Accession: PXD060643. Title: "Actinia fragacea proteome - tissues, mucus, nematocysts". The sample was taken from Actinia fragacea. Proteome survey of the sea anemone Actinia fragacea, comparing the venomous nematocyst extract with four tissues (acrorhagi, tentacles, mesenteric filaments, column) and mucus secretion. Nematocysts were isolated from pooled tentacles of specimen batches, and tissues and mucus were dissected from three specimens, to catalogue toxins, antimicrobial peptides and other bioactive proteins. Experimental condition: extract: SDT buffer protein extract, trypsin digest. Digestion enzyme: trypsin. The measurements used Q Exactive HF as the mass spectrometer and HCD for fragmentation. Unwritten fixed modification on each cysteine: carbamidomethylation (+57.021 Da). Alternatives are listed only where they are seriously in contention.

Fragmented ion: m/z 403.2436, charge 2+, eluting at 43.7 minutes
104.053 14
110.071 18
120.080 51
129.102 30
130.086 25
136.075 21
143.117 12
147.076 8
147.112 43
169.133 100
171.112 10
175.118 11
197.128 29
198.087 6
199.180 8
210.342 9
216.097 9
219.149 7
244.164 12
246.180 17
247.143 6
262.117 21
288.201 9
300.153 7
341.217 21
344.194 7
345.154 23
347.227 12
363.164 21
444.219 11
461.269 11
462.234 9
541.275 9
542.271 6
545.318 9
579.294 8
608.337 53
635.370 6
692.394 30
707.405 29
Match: LGLEFVK (confidence 0.45); or IGLEFVK (confidence 0.45)
These differ only by I and L, which have the same mass.
Peaks accounted for under the best match: 147.112 [y(1)], 246.180 [y(2)], 635.370 [y(5)], 692.394 [y(6)], 171.112 [b(2)], 129.102 [y(1)-H2O], 130.086 [y(1)-NH3], 143.117 [a(2)], 300.153 [internal-GLE], 120.080 [F immonium]